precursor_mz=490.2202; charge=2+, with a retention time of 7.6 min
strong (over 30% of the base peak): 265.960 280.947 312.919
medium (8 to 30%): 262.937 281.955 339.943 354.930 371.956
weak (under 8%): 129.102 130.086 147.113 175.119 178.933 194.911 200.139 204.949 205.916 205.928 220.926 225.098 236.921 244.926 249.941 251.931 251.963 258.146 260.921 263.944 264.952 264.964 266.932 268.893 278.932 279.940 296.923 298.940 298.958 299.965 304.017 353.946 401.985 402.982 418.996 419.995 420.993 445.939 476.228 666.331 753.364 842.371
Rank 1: HSYDC(cam)GIK
Est. probability: 90%
Modifications: carbamidomethylation on C5
Formula: C41H62N12O14S
Monoisotopic mass: 978.4229 Da
Mass error: +3.0 ppm
Bonds covered: 3 of 7
Protein: Zona pellucida sperm-binding protein 1 (ZP1, P60852)
Position in protein: 39-46
Taxon: Homo sapiens
Neutral mass: 978.426 Da
Residues whose order the peaks leave open: Y3-I7
Labelled peaks: 129.102 y1-H2O+, 130.086 y1-NH3+, 147.113 y1+, 225.098 b2+, 842.371 y7+

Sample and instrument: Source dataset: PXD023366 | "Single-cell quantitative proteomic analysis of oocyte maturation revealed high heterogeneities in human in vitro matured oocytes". Source organism: Homo sapiens. Protease: trypsin. The instrument in this experiment was Q Exactive HF; ions were fragmented by HCD.